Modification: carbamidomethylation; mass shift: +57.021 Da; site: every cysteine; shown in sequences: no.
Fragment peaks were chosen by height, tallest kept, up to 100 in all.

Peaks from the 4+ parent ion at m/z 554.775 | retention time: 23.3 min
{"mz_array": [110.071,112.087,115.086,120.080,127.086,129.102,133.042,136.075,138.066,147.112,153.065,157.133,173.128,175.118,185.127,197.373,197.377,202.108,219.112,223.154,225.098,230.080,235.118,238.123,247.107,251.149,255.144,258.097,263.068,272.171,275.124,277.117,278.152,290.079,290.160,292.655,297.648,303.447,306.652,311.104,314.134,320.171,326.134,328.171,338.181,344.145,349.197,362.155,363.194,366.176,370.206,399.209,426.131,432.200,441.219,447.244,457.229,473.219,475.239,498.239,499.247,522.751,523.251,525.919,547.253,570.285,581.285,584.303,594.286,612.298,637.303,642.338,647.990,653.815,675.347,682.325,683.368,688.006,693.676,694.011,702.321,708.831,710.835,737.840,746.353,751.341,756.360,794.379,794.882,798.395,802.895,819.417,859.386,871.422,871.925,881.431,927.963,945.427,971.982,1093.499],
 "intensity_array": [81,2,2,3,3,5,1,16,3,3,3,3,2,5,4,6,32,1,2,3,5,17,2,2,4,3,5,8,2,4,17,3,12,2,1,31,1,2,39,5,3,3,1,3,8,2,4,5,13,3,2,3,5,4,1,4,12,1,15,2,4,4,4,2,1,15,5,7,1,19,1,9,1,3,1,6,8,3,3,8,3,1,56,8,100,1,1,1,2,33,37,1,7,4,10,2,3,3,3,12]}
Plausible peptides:
* HHSIHLAGGGRPHGCPLCPR	high, 99%
Modified residues: only the fixed ones
Monoisotopic mass: 2215.0752 Da
Matched intensity: 64%
Bonds covered: 15 of 19
Precursor neutral mass: 2215.071 Da
Identified fragments: 175.118 y1 | 272.171 y2 | 432.200 y3 | 642.338 y5 | 859.386 y7 | 1093.499 y9 | 547.253 y9++ | 653.815 y11++ | 682.325 y12++ | 710.835 y13++ | 746.353 y14++ | 802.895 y15++ | 871.422 y16++ | 581.285 y16+++ | 927.963 y17++ | 647.990 y18+++ | 693.676 y19+++ | 275.124 b2 | 138.066 b2++ | 362.155 b3 | 475.239 b4 | 238.123 b4++ | 612.298 b5 | 306.652 b5++ | 363.194 b6++ | 255.144 y2-NH3 | 702.321 y13-NH3++ | 737.840 y14-NH3++ | 794.379 y15-NH3++ | 344.145 b3-H2O | 457.229 b4-H2O | 594.286 b5-H2O | 297.648 b5-H2O++ | 447.244 a4 | 584.303 a5 | 157.133 internal LA-CO | 185.127 internal LA | 223.154 internal IH-CO | 225.098 internal HS | 235.118 internal PH | 251.149 internal IH | 320.171 internal HSI-H2O | 328.171 internal GGGR | 338.181 internal HSI | 110.071 H immonium | 112.087 R-NH3 immonium | 133.042 C(cam) immonium | 794.882 y15-NH3++ iso1

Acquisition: Species sampled: Homo sapiens. Sample details: strain: HEK293; material: cells; method: SILAC labelling; fraction: 12. Digested with trypsin. Fragmented using HCD.